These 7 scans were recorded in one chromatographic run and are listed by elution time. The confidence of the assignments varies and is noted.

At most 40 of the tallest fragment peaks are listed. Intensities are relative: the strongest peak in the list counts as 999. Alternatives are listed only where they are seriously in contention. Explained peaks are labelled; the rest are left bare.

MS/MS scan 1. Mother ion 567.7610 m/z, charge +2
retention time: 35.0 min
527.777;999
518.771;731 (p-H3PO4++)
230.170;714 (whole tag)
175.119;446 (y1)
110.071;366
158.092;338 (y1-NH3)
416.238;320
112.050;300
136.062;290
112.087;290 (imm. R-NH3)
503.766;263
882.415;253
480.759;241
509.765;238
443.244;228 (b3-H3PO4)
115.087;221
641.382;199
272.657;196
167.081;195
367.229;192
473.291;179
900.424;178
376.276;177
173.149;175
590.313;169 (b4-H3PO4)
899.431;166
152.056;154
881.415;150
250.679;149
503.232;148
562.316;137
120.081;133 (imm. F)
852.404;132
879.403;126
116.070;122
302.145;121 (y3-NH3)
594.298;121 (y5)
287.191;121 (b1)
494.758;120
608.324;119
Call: (+229.16)-GSS(+79.97)FQSGR
Est. probability: 65%
Other candidates: (+229.16)-GSSFQS(+79.97)GR (prob. 20%); (+229.16)-GS(+79.97)SFQSGR (prob. 15%)

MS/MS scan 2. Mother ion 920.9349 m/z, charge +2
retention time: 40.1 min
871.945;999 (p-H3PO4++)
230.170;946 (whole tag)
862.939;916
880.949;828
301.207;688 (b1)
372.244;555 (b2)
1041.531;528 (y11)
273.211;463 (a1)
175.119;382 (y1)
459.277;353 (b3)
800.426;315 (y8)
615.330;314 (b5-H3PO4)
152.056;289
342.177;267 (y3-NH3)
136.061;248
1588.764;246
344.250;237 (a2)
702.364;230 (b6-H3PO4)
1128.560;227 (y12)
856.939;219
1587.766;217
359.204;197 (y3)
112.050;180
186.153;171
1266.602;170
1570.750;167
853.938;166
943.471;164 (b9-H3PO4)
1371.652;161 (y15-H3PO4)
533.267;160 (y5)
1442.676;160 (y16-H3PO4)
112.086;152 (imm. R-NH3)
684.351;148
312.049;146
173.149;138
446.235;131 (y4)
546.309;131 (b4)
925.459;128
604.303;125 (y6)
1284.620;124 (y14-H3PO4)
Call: (+229.16)-AASSS(+79.97)SPGSPVASSPSR
Est. probability: 80%
Other candidates: (+229.16)-AASSSS(+79.97)PGSPVASSPSR (prob. 20%)

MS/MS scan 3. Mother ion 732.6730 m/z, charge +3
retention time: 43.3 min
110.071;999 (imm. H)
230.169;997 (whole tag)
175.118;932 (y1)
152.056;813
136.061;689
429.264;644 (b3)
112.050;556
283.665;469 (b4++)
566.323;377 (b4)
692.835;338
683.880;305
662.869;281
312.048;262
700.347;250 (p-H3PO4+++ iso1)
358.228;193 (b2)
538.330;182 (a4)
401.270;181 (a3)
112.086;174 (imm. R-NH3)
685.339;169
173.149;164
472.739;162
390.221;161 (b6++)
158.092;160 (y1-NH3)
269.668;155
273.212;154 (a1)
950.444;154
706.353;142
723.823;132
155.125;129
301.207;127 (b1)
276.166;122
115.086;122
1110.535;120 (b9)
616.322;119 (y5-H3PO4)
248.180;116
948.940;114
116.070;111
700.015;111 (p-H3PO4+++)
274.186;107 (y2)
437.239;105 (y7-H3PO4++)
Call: (+229.16)-AGAHVNSEDDRTS(+79.97)C(+57.02)IVR
Est. probability: 70%
Other candidates: (+229.16)-AGAHVNSEDDRT(+79.97)SC(+57.02)IVR (prob. 25%)

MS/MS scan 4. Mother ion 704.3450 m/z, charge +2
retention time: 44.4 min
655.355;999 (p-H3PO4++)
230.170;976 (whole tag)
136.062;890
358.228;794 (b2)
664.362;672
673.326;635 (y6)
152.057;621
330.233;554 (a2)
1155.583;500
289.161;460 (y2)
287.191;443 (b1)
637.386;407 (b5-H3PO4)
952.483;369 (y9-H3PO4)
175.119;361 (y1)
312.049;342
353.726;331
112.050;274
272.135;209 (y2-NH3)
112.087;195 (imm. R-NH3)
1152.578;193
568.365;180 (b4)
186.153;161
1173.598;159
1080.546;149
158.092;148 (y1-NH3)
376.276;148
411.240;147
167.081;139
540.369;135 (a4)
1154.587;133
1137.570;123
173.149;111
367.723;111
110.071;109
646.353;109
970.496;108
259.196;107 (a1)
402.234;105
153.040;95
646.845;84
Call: (+229.16)-GAPLS(+79.97)PSAENR
Est. probability: 99%
Other candidates: nothing close
Monoisotopic mass: 1406.6758 Da; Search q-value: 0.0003

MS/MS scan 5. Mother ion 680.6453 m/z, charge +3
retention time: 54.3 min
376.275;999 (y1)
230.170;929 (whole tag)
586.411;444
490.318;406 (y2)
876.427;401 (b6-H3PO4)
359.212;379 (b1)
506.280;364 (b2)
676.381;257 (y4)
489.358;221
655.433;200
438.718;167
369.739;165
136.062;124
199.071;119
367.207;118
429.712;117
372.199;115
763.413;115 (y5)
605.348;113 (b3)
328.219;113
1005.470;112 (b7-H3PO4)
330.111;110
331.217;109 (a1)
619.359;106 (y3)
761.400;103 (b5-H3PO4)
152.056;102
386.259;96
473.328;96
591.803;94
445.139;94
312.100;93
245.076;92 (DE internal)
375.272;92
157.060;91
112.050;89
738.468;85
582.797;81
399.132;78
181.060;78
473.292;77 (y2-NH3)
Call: (+229.16)-EFVS(+79.97)SDESSSGENK(+229.16)
Est. probability: 55%
Other candidates: (+229.16)-EFVSS(+79.97)DESSSGENK(+229.16) (prob. 45%)

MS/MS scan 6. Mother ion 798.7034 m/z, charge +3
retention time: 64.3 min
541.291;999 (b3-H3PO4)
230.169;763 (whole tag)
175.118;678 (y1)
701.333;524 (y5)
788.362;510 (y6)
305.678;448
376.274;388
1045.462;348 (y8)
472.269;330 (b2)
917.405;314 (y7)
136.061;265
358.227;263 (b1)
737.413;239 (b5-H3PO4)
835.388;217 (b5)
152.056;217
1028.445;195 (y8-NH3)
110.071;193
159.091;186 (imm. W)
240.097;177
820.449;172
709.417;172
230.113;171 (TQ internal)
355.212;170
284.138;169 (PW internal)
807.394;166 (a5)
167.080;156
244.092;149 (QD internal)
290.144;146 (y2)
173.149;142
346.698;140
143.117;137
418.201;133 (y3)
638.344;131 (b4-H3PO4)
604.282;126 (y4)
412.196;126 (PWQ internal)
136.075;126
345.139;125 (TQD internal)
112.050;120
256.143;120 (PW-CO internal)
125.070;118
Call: (+229.16)-QNS(+79.97)PVTQDGIQESPWQDR
Est. probability: 99%
Other candidates: nothing close
Monoisotopic mass: 2393.0852 Da; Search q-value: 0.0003

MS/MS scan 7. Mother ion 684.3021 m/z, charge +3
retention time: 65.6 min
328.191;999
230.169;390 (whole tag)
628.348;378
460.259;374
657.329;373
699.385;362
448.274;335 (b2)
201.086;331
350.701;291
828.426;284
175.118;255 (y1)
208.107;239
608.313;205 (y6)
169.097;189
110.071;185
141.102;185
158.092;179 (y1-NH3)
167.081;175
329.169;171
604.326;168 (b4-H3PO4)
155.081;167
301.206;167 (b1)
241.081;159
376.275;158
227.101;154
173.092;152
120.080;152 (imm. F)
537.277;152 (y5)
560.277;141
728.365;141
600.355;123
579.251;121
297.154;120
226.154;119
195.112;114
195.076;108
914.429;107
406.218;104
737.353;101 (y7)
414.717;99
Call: (+229.16)-AFSS(+79.97)PQEEEEAGFTGR
Est. probability: 70%
Other candidates: (+229.16)-AFS(+79.97)SPQEEEEAGFTGR (prob. 20%)

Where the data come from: Taxonomy: Homo sapiens. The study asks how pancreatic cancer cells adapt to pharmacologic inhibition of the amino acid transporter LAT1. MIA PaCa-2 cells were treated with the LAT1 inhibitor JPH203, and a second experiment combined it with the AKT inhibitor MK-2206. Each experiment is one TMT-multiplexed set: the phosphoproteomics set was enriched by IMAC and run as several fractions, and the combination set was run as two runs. Digestion: trypsin. The peptides were measured on Q Exactive.